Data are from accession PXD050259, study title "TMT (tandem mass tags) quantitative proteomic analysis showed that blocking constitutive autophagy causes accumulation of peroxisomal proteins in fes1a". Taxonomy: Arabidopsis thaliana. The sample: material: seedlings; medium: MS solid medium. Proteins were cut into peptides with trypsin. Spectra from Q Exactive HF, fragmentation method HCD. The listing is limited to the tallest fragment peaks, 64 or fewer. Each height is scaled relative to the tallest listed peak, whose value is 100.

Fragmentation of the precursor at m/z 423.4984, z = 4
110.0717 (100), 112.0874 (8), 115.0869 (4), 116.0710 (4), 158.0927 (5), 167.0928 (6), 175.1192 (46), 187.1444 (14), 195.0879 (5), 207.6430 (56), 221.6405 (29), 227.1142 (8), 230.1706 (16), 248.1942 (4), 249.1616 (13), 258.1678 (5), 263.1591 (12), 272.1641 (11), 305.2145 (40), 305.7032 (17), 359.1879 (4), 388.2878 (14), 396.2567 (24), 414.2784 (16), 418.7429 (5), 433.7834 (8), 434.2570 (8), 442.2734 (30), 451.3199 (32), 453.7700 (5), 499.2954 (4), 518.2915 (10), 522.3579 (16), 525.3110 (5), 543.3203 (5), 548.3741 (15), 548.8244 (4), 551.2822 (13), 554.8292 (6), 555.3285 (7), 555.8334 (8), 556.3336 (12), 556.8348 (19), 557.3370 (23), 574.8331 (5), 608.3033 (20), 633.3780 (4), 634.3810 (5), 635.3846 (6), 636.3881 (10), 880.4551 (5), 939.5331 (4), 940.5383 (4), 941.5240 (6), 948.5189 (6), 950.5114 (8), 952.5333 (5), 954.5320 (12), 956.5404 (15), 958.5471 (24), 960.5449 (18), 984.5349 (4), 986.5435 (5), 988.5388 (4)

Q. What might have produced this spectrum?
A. (tmtpro)-HTLEDSRPK(tmtpro) (confidence 0.99)

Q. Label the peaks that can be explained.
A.
110.0717	imm. H
112.0874	imm. R-NH3
221.6405	b1++
263.1591	b2-H2O++
272.1641	b2++
305.2145	tag ion
396.2567	y4++
414.2784	a1
442.2734	b1
451.3199	y1
453.7700	y5++
518.2915	y6++
525.3110	b2-H2O
543.3203	b2
548.3741	y2
574.8331	y7++